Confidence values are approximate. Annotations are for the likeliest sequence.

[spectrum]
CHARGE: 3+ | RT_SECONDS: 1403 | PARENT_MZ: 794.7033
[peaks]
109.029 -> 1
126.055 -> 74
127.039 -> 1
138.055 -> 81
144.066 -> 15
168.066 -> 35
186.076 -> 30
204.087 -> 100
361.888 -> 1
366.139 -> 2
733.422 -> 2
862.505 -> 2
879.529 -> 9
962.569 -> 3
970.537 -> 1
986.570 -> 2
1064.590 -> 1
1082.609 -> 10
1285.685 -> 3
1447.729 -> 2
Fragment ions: no assignments
Best hit: unassigned

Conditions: The sample was prepared from Mus musculus. Conditions of this sample: fraction: SAX fraction pH 11. The digesting enzyme was trypsin. Precursor fragmentation: HCD.